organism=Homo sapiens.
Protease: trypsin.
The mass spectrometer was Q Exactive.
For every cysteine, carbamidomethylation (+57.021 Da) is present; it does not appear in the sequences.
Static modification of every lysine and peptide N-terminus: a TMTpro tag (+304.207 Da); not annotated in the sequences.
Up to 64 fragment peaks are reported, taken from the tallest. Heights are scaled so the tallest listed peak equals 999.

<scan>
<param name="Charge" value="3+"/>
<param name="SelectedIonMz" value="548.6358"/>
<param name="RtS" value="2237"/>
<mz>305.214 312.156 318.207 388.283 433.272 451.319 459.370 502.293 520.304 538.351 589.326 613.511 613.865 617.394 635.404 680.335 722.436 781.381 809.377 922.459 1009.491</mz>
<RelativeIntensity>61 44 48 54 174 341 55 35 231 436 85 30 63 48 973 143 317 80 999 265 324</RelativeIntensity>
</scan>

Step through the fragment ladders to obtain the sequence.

Precursor record: m/z 548.6358 | charge 3+ | neutral mass 1642.886 Da.

Starting from water plus a proton (19.018), the y series reads from the C-terminus:
y1 451.319: +432.301 = K(+304.21)
y2 538.351: +87.032 = S
y3 635.404: +97.053 = P
y4 722.436: +87.032 = S
End of the y ladder to MH+: 921.46 = a gap, left open

Take a proton (1.007) as the start and read the b series from the N-terminus:
b1 433.272: +432.265 = Q with the terminal +304.21
b2 520.304: +87.032 = S
b3 680.335: +160.031 = C(+57.02)
b4 809.377: +129.042 = E
b5 922.459: +113.082 = L/I
b6 1009.491: +87.032 = S
Remainder from the last b ion to MH+ minus water: 616.39 = a gap, left open

The spectrum matches QSCELSPSK, whose calculated mass is 1642.885 Da. Caveat: nothing in these steps tells L from I.

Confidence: very strong
Identified fragments:
305.214: tag ion
318.207: y3 2+
433.272: b1
451.319: y1
502.293: b2-H2O
520.304: b2
538.351: y2
617.394: y3-H2O
635.404: y3
680.335: b3
722.436: y4
781.381: a4
809.377: b4
922.459: b5
1009.491: b6